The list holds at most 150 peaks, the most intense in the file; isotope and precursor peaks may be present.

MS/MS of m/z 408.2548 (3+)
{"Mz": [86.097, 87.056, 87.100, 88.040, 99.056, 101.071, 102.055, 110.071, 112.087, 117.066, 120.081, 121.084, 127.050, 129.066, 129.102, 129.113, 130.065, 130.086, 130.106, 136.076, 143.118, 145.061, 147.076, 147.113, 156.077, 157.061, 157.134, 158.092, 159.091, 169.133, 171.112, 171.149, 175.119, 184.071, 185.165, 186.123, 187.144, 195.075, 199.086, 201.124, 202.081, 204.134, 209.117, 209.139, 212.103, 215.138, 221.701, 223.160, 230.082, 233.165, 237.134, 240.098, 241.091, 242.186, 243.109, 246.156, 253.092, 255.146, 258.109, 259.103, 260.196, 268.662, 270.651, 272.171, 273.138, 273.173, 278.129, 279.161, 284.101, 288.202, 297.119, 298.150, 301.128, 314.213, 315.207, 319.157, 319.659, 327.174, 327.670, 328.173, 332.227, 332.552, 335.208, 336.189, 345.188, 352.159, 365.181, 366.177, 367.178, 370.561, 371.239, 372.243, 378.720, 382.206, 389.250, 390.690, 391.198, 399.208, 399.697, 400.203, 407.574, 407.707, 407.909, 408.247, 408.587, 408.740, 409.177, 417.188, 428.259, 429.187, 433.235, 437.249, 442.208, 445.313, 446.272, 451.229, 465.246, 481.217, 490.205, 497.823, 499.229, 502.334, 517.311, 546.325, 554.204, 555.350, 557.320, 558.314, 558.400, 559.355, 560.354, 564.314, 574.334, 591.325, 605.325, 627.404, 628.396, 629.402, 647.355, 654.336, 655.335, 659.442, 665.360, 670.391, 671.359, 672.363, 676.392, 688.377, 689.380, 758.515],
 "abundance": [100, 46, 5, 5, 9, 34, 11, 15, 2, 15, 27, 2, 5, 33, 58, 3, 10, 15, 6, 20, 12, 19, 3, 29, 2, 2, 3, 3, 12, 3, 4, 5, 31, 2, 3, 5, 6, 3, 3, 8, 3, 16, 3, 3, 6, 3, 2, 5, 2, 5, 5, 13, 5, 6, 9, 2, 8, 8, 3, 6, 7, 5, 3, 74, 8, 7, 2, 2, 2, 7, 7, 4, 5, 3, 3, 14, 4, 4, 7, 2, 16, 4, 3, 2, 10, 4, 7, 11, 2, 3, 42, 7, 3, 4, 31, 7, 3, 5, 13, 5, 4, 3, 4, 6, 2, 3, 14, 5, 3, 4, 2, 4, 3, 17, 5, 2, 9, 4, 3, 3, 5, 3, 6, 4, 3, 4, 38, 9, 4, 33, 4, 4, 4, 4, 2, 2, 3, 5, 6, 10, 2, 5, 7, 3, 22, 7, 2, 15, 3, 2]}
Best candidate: LDHVVTIIKGK
Match probability: 99%
Mods: none; Formula: C56H99N15O15; Monoisotopic mass: 1221.7445 Da; Cleavages seen: 10 of 10; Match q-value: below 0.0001; Protein: Protein arginine N-methyltransferase 1 (PRMT1, Q99873); Measured neutral mass: 1221.743 Da; Order not shown by the fragments: none
Ion assignments:
imm(L/I) 86.097
imm(L/I) isotope 87.100
imm(D) 88.040
imm(H) 110.071
y1-H2O 129.102
y1-NH3 130.086
y1 147.113
y2-H2O 186.123
a2 201.124
y2 204.134
y4²⁺ 223.160
y3 332.227
internal DHV 352.159
b3 366.177
b3 isotope 367.178
y10³⁺ 370.561
a4 437.249
y4 445.313
b8²⁺ 446.272
internal DHVV 451.229
b4 465.246
y9²⁺ 497.823
y5 558.400
b5 564.314
b6-H2O 647.355
y6 659.442
b6 665.360
y7 758.515

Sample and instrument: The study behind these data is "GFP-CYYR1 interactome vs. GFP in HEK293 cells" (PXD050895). The sample analysed here came from Homo sapiens. Sample details: strain: HEK293; material: cell lysate; extract: GFP-Trap affinity pull-down. Enzyme: trypsin. Fragmentation by HCD; spectra measured on Q Exactive HF-X.